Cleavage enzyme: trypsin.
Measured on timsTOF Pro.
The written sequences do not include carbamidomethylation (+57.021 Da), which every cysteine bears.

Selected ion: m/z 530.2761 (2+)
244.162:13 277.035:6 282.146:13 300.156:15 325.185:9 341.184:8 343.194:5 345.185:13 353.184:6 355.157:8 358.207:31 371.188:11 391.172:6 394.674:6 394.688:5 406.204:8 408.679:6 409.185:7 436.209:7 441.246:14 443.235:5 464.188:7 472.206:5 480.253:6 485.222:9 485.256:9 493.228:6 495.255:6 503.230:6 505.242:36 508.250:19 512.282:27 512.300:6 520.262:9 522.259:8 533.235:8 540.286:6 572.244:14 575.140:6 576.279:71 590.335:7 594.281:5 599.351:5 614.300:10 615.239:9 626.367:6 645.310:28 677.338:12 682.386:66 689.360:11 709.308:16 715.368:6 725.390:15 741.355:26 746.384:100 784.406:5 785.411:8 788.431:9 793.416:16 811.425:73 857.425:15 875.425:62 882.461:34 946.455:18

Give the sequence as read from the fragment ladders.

Precursor m/z 530.2761, charge 2+, neutral mass 1058.538 Da.

Series: y; read from: C-terminus; start: water plus a proton (19.018):
y2 244.162: +225.144 = a gap that fits K + P (order open)
y3 358.207: +114.045 = N
y4 505.242: +147.035 = M(+15.99)
y5 576.279: +71.037 = A
y6 689.360: +113.081 = L/I
y7 746.384: +57.024 = G
y8 875.425: +129.041 = E
y9 946.455: +71.030 = A
From: last y ion; to: whole peptide (MH+); difference: 113.09 = L/I

That gives LAEGLAM(ox)N{225.144}; these steps do not settle the rest. Read L as L or I.

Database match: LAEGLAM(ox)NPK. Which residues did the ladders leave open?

PK accounts for the 225.144 gap (calc. 225.148).
The peptide's calculated mass is 1058.543 Da.

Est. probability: 99%
Peaks accounted for: y2 +PK = 244.16 | y3 +N = 358.21 | y4 +M(ox) = 505.24 | y5 +A = 576.28 | y6 +L = 689.36 | y6++ = 345.19 | y7 +G = 746.38 | y8 +E = 875.43 | y9 +A = 946.46 | b4 = 371.19 | y3-NH3 = 341.18 | y4-CH4SO = 441.25 | y5-CH4SO = 512.28 | y7-CH4SO = 682.39 | y8-CH4SO = 811.43 | y9-CH4SO = 882.46 | b4-H2O = 353.18 | a4 = 343.19 | int EGL-H2O = 282.15 | int EGL = 300.16